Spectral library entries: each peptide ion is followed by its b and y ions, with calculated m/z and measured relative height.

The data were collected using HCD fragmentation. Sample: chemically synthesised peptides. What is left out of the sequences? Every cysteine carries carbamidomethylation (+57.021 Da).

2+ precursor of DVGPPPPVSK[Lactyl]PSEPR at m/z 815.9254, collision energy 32
[175.119,81] "y1", [215.103,9] "b2"
[272.124,24] "b3", [272.172,40] "y2"
[369.177,26] "b4", [466.230,23] "b5"
[486.261,5] "y8^2+", [488.246,3] "y4"
[563.282,11] "b6", [572.306,3] "b11^2+"
[583.314,58] "y10^2+", [585.299,46] "y5"
[631.841,71] "y11^2+", [660.335,39] "b7"
[680.367,100] "y12^2+", [708.878,18] "y13^2+"
[758.412,6] "y14^2+", [759.404,4] "b8"
[785.415,6] "y6", [872.447,14] "y7"
[971.516,1] "y8", [1046.552,3] "b10"
[1068.568,22] "y9", [1165.621,87] "y10"
[1262.674,79] "y11", [1416.748,3] "y13"
[1456.732,3] "b14"

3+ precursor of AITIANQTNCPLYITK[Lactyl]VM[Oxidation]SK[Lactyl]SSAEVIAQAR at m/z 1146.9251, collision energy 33
[175.119,54] "y1", [185.128,13] "b2"
[246.156,20] "y2", [286.176,44] "b3"
[374.215,30] "y3", [399.260,11] "b4"
[445.252,77] "y4", [470.297,9] "b5"
[558.336,52] "y5", [657.404,31] "y6"
[786.447,27] "y7", [857.484,33] "y8"
[944.516,56] "y9", [1031.548,100] "y10"
[1184.573,16] "b11", [1231.664,23] "y11"
[1318.696,46] "y12", [1465.732,24] "y13"

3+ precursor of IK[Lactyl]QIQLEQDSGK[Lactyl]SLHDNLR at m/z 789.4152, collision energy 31
[175.119,28] "y1", [288.203,7] "y2"
[314.207,100] "b2", [327.670,8] "y5^2+"
[384.212,4] "y6^2+", [402.246,27] "y3"
[427.728,5] "y7^2+", [442.266,66] "b3"
[517.273,24] "y4", [527.786,1] "y8^2+"
[555.350,14] "b4", [556.296,2] "y9^2+"
[599.812,12] "y10^2+", [654.332,31] "y5"
[657.326,5] "y11^2+", [683.409,7] "b5"
[721.355,7] "y12^2+", [767.416,22] "y6"
[785.876,29] "y13^2+", [796.493,1] "b6"
[842.418,22] "y14^2+", [854.448,27] "y7"
[856.957,4] "b14^2+", [906.448,23] "y15^2+"
[962.990,28] "y16^2+", [1027.019,22] "y17^2+"
[1053.594,3] "b8", [1054.564,14] "y8"
[1111.585,14] "y9", [1127.077,7] "y18^2+"
[1168.621,1] "b9", [1198.617,14] "y10"
[1312.674,1] "b11", [1313.644,17] "y11"
[1441.703,8] "y12", [1570.746,13] "y13"
[1683.830,5] "y14"

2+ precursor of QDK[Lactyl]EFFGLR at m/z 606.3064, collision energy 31
[175.119,70] "y1", [244.093,15] "b2"
[288.203,14] "y2", [345.224,90] "y3"
[444.209,12] "b3", [484.764,5] "y7^2+"
[492.293,77] "y4", [542.277,15] "y8^2+"
[639.361,100] "y5", [768.404,85] "y6"
[924.410,1] "b7", [968.520,29] "y7"
[1037.494,1] "b8", [1083.547,16] "y8"

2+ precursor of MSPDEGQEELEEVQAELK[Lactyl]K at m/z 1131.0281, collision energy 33
[147.113,20] "y1", [219.080,11] "b2"
[347.229,100] "y2", [460.313,71] "y3"
[560.202,9] "b5", [589.356,41] "y4"
[660.393,54] "y5", [788.451,53] "y6"
[887.520,52] "y7", [1003.367,13] "b9"
[1016.562,51] "y8", [1021.992,42] "y17^2+"
[1145.605,76] "y9", [1258.689,63] "y10"
[1387.731,45] "y11", [1516.774,37] "y12"
[1644.833,13] "y13", [1701.854,40] "y14"
[1830.897,12] "y15"

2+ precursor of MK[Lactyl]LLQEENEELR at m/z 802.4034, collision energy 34
[175.119,74] "y1", [288.203,21] "y2"
[332.164,100] "b2", [417.246,9] "y3"
[445.248,50] "b3", [660.331,12] "y5"
[789.374,19] "y6", [918.416,51] "y7"
[1046.475,56] "y8", [1159.559,90] "y9"
[1272.643,72] "y10"

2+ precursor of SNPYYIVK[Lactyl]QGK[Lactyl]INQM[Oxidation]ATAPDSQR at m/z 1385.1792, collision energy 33
[175.119,16] "y1", [202.082,16] "b2"
[299.135,17] "b3", [303.178,5] "y2"
[390.210,53] "y3", [462.198,23] "b4"
[602.289,100] "y5", [625.262,24] "b5"
[673.326,44] "y6", [674.320,12] "y12^2+"
[738.346,19] "b6", [774.374,23] "y7"
[774.378,23] "y13^2+", [837.414,9] "b7"
[845.411,29] "y8", [992.447,7] "y9"
[1037.530,11] "b8", [1234.548,23] "y11"
[1284.642,12] "y21^2+", [1347.632,13] "y12"
[1547.748,5] "y13", [1604.770,27] "y14"
[1732.828,9] "y15", [1932.944,6] "y16"

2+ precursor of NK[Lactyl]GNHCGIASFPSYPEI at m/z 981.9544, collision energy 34
[261.145,10] "y2", [315.166,8] "b2"
[358.197,100] "y3", [372.188,2] "b3"
[486.231,1] "b4", [521.261,14] "y4"
[623.290,11] "b5", [705.345,16] "y6"
[840.342,11] "b7", [852.414,2] "y7"

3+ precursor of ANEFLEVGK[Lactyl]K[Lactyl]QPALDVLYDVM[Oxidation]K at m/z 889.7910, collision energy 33
[147.113,36] "y1", [186.087,89] "b2"
[294.148,76] "y2", [315.130,100] "b3"
[393.217,39] "y3", [462.198,40] "b4"
[508.244,53] "y4", [575.282,28] "b5"
[671.307,67] "y5", [704.325,32] "b6"
[784.391,56] "y6", [860.415,10] "b8"
[883.459,35] "y7", [998.486,56] "y8"
[1111.570,29] "y9", [1182.608,16] "y10"
[1279.660,98] "y11", [1298.664,28] "y21^2+"
[1388.706,10] "b11", [1407.719,11] "y12"